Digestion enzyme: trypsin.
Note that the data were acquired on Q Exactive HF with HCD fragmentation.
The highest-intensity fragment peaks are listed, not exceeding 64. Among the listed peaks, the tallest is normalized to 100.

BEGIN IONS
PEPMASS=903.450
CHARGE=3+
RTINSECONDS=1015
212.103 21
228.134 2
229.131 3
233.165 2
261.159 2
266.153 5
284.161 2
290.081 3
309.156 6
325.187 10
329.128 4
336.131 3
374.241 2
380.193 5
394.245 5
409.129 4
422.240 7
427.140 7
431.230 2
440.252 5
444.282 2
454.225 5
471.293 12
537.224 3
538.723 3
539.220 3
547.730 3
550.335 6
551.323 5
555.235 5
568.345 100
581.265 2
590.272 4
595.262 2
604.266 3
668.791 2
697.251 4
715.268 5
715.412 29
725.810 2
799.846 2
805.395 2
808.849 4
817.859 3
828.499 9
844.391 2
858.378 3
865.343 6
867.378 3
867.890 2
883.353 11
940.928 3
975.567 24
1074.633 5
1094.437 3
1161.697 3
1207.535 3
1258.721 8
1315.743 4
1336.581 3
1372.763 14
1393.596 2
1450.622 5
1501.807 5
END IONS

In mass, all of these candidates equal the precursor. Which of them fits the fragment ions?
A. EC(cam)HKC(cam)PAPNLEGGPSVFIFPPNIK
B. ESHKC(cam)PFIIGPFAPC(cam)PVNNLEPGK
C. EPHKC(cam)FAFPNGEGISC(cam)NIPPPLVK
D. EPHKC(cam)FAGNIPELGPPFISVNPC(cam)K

Best fit: A

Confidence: 99%
Annotated peaks: internal-PN = 212.103; internal-NL = 228.134; internal-FI-CO = 233.165; internal-FI = 261.159; internal-PSV = 284.161; b2 = 290.081; internal-PPN = 309.156; internal-PNL = 325.187; internal-C(cam)PA = 329.128; y3 = 374.241; internal-PAPN = 380.193; b3-H2O = 409.129; internal-PPNI = 422.240; b3 = 427.140; internal-PSVF = 431.230; y4 = 471.293; b4-H2O = 537.224; b9-H2O++ = 538.723; b9-NH3++ = 539.220; b9++ = 547.730; y5-NH3 = 551.323; b4 = 555.235; y5 = 568.345; b10-H2O++ = 595.262; b10++ = 604.266; b11++ = 668.791; b5-H2O = 697.251; b5 = 715.268; y6 = 715.412; b13++ = 725.810; b15-H2O++ = 808.849; b15++ = 817.859; y7 = 828.499; b16-H2O++ = 858.378; b7-H2O = 865.343; b7 = 883.353; b17++ = 940.928; y8 = 975.567; y9 = 1074.633; b10 = 1207.535; y11 = 1258.721; y12 = 1315.743; b11 = 1336.581; y13 = 1372.763; b12 = 1393.596; b13 = 1450.622; y14 = 1501.807